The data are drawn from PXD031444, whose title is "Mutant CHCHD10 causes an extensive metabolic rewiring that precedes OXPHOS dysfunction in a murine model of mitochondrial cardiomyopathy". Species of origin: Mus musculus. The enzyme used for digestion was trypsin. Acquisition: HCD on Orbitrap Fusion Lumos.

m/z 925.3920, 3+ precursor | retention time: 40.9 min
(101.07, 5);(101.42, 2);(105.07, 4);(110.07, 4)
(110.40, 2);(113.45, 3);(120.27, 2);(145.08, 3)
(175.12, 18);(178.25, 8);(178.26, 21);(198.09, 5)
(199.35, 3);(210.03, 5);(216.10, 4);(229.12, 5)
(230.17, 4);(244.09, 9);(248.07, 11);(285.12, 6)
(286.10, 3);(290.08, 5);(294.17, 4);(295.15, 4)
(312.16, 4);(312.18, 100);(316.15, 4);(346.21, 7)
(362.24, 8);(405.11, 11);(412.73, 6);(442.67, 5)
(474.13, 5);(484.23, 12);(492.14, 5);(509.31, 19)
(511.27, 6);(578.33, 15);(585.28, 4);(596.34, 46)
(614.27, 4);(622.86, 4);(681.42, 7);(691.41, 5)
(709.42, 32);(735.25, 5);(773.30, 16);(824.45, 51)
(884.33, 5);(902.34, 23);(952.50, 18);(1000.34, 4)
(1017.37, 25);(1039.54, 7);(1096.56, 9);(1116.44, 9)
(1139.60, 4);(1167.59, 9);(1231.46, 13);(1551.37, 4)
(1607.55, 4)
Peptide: [+304.2071]-GFSLDQSGASC[+57.0215]EDVDEC[+57.0215]EGN[+0.9840]HR [very high, 99%]
Elemental formula: C104[13C]7H169N31[15N]2O46S2 | Monoisotopic mass: 2773.1516 Da | Mass error: +0.9 ppm | Matched intensity: 82% | Observed mass: 2773.154 Da
Fragment assignments: y1 175.12; y2 312.18; y4 484.23; y6 773.30; y7 902.34; y8 1017.37; y9 1116.44; y10 1231.46; b1 362.24; b2 509.31; b3 596.34; b4 709.42; b5 824.45; b6 952.50; b7 1039.54; b8 1096.56; b9 1167.59; y2-H2O 294.17; y2-NH3 295.15; y7-H2O 884.33; y7-H2O++ 442.67; y8-NH3 1000.34; b3-H2O 578.33; b4-H2O 691.41; a4 681.42; a9 1139.60; internal QS-H2O 198.09; internal QS 216.10; internal LD 229.12; internal DQ 244.09; internal SC[+57.0215] 248.07; internal C[+57.0215]E 290.08; internal SLD 316.15; internal C[+57.0215]ED 405.11; internal SC[+57.0215]ED 492.14; imm(Q) 101.07; imm(H) 110.07